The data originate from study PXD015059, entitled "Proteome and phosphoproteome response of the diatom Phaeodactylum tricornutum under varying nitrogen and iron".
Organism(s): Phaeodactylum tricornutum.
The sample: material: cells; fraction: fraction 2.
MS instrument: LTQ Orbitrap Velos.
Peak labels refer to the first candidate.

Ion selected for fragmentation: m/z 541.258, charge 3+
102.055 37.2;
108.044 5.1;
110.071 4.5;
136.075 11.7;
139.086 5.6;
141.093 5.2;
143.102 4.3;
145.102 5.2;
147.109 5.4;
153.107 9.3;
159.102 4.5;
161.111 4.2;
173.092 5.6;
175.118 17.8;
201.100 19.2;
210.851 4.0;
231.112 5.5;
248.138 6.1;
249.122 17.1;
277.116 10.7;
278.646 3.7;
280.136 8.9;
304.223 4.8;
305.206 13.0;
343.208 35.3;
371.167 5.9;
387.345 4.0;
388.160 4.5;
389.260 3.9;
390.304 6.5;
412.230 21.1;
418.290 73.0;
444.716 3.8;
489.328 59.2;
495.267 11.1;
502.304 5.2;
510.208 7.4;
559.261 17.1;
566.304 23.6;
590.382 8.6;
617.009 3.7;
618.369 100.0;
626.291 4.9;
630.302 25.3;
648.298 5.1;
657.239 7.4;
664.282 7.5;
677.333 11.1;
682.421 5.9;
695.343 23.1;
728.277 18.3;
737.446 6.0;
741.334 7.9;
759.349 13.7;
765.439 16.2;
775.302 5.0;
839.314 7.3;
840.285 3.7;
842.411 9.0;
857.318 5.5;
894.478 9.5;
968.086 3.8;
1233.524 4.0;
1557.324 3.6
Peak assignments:
102.055 immonium E
175.118 y1
249.122 internal EF-CO
277.116 internal EF
280.136 y5-H3PO4++
305.206 whole tag
343.208 y3
390.304 a1
412.230 y4-H3PO4
418.290 b1
489.328 b2
510.208 y4
559.261 y5-H3PO4
590.382 a3
618.369 b3
630.302 y6-H3PO4
657.239 y5
664.282 y6-CH4SO
728.277 y6
737.446 a4
759.349 y7-H3PO4
765.439 b4
839.314 y7-H2O
840.285 y7-NH3
857.318 y7
894.478 b5
Top candidate: [iTRAQ8plex]-LAEFEAM[Oxidation]S[Phospho]PAR, near certain, 99%
Modifications: an iTRAQ 8-plex tag on the N-terminus, oxidation on M7 and phosphorylation on S8; Bonds covered: 9 of 10; Observed mass: 1620.752 Da; Stretches of unproven order: P9-A10